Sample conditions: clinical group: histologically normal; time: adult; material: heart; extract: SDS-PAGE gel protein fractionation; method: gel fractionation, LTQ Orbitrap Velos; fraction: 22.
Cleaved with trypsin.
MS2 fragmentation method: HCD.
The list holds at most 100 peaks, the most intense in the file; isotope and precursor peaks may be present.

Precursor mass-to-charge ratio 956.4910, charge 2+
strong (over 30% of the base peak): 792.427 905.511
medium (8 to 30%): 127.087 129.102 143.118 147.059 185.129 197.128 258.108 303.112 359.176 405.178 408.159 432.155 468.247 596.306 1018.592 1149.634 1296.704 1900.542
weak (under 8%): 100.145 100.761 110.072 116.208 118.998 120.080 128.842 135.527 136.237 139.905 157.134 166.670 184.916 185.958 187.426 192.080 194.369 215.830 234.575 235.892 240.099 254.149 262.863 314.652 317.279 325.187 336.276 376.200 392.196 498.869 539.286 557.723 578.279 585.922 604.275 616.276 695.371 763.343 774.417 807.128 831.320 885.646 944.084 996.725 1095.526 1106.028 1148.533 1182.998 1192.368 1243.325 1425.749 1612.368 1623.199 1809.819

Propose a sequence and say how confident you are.
[+43.0058]-LAMQEFMILPVGASSFK
Posterior probability: 0.99

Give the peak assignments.
792.427 (y_8) | 905.511 (y_9) | 596.306 (y_6) | 359.176 (b_3) | 1149.634 (y_11) | 1018.592 (y_10) | 1296.704 (y_12) | 468.247 (y_4) | 258.108 (QE internal) | 408.159 (EFM internal) | 405.178 (QEF internal) | 129.102 (a_1) | 197.128 (PV internal) | 120.080 (immonium F) | 695.371 (y_7) | 616.276 (b_5) | 774.417 (y_8-H2O) | 539.286 (y_5) | 1425.749 (y_13) | 240.099 (QE-H2O internal) | 763.343 (b_6) | 325.187 (PVGA internal) | 254.149 (PVG internal)

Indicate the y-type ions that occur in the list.
y4, y5, y6, y7, y8, y9, y10, y11, y12 and y13.